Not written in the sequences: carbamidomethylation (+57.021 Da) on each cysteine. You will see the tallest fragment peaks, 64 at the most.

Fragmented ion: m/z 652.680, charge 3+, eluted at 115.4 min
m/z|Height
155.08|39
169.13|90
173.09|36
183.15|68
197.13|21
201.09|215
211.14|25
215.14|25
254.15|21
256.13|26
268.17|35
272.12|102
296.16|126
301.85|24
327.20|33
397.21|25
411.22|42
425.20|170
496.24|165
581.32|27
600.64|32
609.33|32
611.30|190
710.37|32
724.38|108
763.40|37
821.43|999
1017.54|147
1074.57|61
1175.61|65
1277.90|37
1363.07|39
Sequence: (pyro)-QLAEAITATGPVPLASFMR - near certain, 99%
Elemental formula: C88H142N22O26S
Share of listed intensity explained: 91%
Source protein: Protein arginine methyltransferase NDUFAF7 (SMACR_02243, A0A8S8ZHP6)
Location: 72-90
Precursor neutral mass: 1955.018 Da
Order not fixed by the main ion series: Q1-A3, P11-V12, A15-R19
Ions assigned: {"155.08": "internal GP", "173.09": "internal TA", "183.15": "internal PL-28", "197.13": "a2", "201.09": "internal AE", "211.14": "internal PL", "215.14": "internal IT", "254.15": "internal GPV", "256.13": "internal TGP", "268.17": "a3", "272.12": "internal AEA", "296.16": "b3", "397.21": "a4", "411.22": "y7^2", "425.20": "b4", "496.24": "b5", "609.33": "b6", "611.30": "y5", "710.37": "b7", "724.38": "y6", "763.40": "b8-18", "821.43": "y7", "1017.54": "y9", "1074.57": "y10", "1175.61": "y11"}

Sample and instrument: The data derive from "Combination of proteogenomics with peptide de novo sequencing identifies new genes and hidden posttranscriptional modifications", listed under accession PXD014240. The origin of the sample is Sordaria macrospora. Sample conditions: strain: R19027 (wild type); genotype: wild type; genome: PRJNA391581; material: mycelium; time: 7 days; medium: BMM liquid medium; method: trypsin digestion, pH 8. The digest was prepared with trypsin.